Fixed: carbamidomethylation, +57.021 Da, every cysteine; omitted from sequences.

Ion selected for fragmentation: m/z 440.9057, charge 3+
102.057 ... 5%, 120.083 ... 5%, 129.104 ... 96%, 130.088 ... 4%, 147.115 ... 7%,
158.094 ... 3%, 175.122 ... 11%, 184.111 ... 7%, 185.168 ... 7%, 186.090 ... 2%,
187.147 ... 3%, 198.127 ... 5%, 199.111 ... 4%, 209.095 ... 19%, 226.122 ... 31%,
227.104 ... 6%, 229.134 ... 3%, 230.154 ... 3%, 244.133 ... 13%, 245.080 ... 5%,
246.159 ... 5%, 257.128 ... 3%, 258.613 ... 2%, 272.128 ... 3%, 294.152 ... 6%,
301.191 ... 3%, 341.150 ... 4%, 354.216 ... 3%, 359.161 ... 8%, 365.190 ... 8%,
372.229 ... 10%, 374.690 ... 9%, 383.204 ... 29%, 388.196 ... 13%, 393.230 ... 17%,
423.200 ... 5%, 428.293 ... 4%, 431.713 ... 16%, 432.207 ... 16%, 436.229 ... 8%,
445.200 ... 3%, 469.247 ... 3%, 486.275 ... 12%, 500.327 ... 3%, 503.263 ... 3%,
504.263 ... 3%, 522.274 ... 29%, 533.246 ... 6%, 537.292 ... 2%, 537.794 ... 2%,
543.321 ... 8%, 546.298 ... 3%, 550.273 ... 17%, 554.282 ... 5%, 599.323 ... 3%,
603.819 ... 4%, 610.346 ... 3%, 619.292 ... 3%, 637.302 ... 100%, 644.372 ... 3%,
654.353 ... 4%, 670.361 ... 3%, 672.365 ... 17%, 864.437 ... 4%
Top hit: KVTVDEVNAAM(+15.99)K
Probability correct: 90%
Alternatives: none in contention
Precursor mass error: +14.9 ppm
Intensity explained: 34%
Cleavages seen: 8 of 11
Protein's organism: Carnobacterium maltaromaticum
Neutral mass: 1319.695 Da
Identified fragments:
102.057 immonium E
129.104 y1-H2O
130.088 y1-NH3
147.115 y1
230.154 y2-CH4SO
294.152 y2
301.191 y3-CH4SO
365.190 y3
372.229 y4-CH4SO
428.293 b4
436.229 y4
486.275 y5-CH4SO
533.246 y5-NH3
543.321 b5
550.273 y5
644.372 a6
654.353 b6-H2O
672.365 b6

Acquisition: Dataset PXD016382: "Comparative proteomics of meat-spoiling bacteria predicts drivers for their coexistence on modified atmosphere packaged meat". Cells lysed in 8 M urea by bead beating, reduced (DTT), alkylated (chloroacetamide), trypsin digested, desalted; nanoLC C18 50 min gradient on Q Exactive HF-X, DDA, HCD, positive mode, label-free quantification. Experimental condition: material: bacterial cells; medium: meat simulation medium; time: exponential growth phase. The protease here was trypsin. MS2 spectra: HCD, acquired on Q Exactive HF-X.